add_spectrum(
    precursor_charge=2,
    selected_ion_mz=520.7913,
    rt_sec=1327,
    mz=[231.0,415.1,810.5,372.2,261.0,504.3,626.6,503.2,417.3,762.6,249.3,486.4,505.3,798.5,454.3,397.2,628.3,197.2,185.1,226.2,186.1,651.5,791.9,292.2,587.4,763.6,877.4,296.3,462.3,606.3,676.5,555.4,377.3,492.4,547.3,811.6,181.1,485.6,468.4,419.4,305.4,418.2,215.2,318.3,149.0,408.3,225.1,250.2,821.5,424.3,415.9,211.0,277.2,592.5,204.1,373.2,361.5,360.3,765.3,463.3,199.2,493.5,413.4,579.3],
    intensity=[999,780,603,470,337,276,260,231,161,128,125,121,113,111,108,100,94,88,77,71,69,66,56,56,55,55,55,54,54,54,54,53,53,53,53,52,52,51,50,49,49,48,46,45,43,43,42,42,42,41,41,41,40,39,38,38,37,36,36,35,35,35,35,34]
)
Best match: RVVVTAPSPD
Probability: 99%
Theoretical neutral mass: 1039.5662 Da
Mass error: +1.8 ppm
Intensity explained: 42%
Cleavages seen: 5 of 9
Protein: Glyceraldehyde-3-phosphate dehydrogenase, testis-specific (Gapdhs, Q64467)
Taxon: Mus musculus
Observed mass: 1039.568 Da
Peptide ends: one end was not made by the enzyme
Order not fixed by the main ion series: R1-V4, P9-D10
Fragment matches: 231.0 y2+, 318.3 y3+, 415.1 y4+, 486.4 y5+, 587.4 y6+, 454.3 b4+, 555.4 b5+, 626.6 b6+, 810.5 b8+, 811.6 b8+ 13C

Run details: Origin (species): Mus musculus. The study asks how loss of protamine 2 causes secondary sperm defects in mice. Epididymal sperm proteomes of Prm2-deficient, heterozygous and wild-type males were compared by label-free quantitative proteomics. Sperm lysed in RIPA with DTT; SDS-PAGE, lanes cut into 12 fractions, in-gel tryptic digestion; nanoAcquity LC on HSS-T3 C18 column coupled to LTQ Orbitrap Elite; label-free quantification. The peptides result from digestion with trypsin. Note that the data were acquired on LTQ Orbitrap Elite with CID fragmentation. Fragments were measured at unit resolution, so match them within 0.5 m/z.